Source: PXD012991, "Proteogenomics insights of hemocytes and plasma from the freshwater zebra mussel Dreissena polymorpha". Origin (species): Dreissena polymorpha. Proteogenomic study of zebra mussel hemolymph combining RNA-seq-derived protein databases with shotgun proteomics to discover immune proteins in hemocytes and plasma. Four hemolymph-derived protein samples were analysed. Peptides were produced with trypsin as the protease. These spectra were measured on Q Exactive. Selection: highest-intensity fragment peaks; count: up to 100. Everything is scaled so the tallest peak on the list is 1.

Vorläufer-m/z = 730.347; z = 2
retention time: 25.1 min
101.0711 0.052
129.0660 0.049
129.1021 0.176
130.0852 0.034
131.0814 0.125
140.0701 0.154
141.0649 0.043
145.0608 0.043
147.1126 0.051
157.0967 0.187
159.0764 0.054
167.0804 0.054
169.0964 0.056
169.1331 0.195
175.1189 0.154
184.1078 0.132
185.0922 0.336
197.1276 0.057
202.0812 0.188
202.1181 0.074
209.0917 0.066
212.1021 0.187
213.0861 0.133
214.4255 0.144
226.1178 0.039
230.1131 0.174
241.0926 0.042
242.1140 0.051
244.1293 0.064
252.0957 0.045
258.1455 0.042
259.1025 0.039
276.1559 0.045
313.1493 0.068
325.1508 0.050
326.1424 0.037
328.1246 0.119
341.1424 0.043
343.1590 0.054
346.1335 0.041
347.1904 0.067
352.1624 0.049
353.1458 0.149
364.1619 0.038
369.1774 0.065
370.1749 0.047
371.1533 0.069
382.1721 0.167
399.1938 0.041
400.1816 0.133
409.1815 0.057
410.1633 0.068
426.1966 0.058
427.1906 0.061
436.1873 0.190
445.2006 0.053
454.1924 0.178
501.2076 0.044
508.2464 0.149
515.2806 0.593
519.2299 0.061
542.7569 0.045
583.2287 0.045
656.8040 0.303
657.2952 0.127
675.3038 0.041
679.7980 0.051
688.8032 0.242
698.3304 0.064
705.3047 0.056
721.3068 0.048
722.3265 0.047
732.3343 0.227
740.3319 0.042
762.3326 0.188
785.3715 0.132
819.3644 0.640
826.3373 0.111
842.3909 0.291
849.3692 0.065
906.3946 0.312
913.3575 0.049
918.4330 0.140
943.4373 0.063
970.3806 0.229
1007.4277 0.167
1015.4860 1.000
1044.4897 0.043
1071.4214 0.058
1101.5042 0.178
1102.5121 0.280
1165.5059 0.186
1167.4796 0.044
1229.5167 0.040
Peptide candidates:
  VGSNSPVSGC[Carbamidomethyl]PAAEK, probability 99%
Mods: carbamidomethylation on C10 | Formula: C59H98N18O23S | Calculated mass: 1458.6773 Da | Explained intensity: 39% | Backbone bonds with an ion: 12 of 14 | Source protein: Reelin (DPMN_004902, A0A9D4RW06) | Protein positions: 890-904 | Precursor neutral mass: 1458.679 Da | Order not fixed by the main ion series: V1-G2, P11-A12
What each peak is: y_1 = 147.1126; y_2 = 276.1559; y_3 = 347.1904; y_5 = 515.2806; y_6 = 675.3038; y_7 = 732.3343; y_8 = 819.3644; y_9 = 918.4330; y_10 = 1015.4860; y_10(2+) = 508.2464; y_11 = 1102.5121; b_2 = 157.0967; b_3 = 244.1293; b_5 = 445.2006; b_9 = 785.3715; y_1-NH3 = 130.0852; y_2-H2O = 258.1455; y_6-H2O = 657.2952; y_11-H2O(2+) = 542.7569; b_3-H2O = 226.1178; b_4-NH3 = 341.1424; b_5-H2O = 427.1906; a_2 = 129.1021; int. GSN-H2O = 241.0926; int. GSN = 259.1025; int. GSNS = 346.1335; int. PAAE = 369.1774; int. PVSGC[Carbamidomethyl] = 501.2076